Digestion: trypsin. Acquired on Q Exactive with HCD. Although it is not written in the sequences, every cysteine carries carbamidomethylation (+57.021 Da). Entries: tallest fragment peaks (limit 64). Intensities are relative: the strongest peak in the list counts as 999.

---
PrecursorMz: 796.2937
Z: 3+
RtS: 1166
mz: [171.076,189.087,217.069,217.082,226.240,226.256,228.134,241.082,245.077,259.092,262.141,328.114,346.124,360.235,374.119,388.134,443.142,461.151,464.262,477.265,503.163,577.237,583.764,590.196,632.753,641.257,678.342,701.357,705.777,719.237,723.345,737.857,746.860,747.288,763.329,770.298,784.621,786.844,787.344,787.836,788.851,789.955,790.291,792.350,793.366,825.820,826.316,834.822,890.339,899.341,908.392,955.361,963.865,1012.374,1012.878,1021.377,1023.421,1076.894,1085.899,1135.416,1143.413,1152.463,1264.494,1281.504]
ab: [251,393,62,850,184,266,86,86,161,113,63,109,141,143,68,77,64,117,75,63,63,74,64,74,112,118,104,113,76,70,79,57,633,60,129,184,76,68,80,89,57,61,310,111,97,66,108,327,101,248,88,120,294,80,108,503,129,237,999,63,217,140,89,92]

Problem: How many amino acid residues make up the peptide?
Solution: Length: 20 residues.

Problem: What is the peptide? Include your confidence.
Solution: TDEDEEEEEEEDDDSNSKKD 0.99

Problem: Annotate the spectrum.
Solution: 189.087 -> a2 | 217.082 -> b2 | 241.082 -> int. EE-H2O | 245.077 -> int. DE | 259.092 -> int. EE | 262.141 -> y2 | 328.114 -> b3-H2O | 346.124 -> b3 | 374.119 -> int. EDE | 388.134 -> int. EEE | 443.142 -> b4-H2O | 461.151 -> b4 | 477.265 -> y4 | 503.163 -> int. EDEE | 590.196 -> b5 | 641.257 -> y11++ | 678.342 -> y6 | 705.777 -> y12++ | 719.237 -> b6 | 770.298 -> y13++ | 790.291 -> prec-H2O+++ | 793.366 -> y7 | 825.820 -> y14-H2O++ | 826.316 -> y14-NH3++ | 834.822 -> y14++ | 890.339 -> y15-H2O++ | 899.341 -> y15++ | 908.392 -> y8 | 963.865 -> y16++ | 1012.374 -> y17-H2O++ | 1012.878 -> y17-H2O++ M+1 | 1021.377 -> y17++ | 1023.421 -> y9 | 1076.894 -> y18-H2O++ | 1085.899 -> y18++ | 1143.413 -> y19++ | 1152.463 -> y10 | 1281.504 -> y11

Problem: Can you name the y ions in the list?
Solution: y2, y4, y6, y7, y8, y9, y10, y11, y12, y13, y14, y15, y16, y17, y18 and y19.

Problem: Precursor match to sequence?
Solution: The calculated m/z comes out at 796.2931, for an error of +0.7 ppm.

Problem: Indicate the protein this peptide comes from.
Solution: Protein TIC 56, chloroplastic (TIC56, Q7Y1W1), residues 508 to 527; number of other genes with the same peptide: 1.

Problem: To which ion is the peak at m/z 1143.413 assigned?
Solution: The signal at m/z 1143.413 is annotated y19++: the last 19 residues (DEDEEEEEEEDDDSNSKKD), charge 2+.